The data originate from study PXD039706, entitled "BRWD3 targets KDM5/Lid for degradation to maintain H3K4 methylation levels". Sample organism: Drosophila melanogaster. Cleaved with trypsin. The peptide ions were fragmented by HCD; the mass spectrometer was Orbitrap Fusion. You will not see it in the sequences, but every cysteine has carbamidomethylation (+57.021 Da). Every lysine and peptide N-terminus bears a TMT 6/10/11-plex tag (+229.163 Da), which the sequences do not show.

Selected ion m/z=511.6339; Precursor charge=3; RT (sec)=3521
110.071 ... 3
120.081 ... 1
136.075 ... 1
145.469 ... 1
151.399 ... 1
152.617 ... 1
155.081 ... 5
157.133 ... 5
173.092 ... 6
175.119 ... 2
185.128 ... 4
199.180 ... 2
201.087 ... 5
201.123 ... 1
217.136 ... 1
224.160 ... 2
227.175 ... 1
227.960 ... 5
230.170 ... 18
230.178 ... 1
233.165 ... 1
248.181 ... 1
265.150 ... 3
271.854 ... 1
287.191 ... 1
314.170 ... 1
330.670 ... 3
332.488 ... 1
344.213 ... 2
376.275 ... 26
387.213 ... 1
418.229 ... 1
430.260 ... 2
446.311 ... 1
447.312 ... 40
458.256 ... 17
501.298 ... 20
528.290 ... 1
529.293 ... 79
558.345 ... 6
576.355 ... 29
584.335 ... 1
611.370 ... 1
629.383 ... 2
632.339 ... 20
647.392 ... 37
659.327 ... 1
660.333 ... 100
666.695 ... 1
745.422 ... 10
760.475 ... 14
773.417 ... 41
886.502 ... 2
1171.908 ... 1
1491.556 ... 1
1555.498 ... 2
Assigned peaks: y_1 (376.275), y_2 (447.312), y_2++ (224.160), y_3 (576.355), y_4 (647.392), y_5 (760.475), b_1 (287.191), b_2 (344.213), b_3 (458.256), b_4 (529.293), b_5 (660.333), b_6 (773.417), b_7 (886.502), y_3-H2O (558.345), y_4-H2O (629.383), a_3 (430.260), a_4 (501.298), a_5 (632.339), a_6 (745.422), internal IA-CO (157.133), internal AE-CO (173.092), internal IA (185.128), internal II-CO (199.180), internal AE (201.087), internal II (227.175), internal IAE (314.170), intact tag (230.170)
Call: GGNAMIIAEAK (0.99)
Mods: only the fixed ones; Formula: C61[13C]8H119N15[15N]2O19S; Bonds covered: 10 of 10; Precursor neutral mass: 1531.880 Da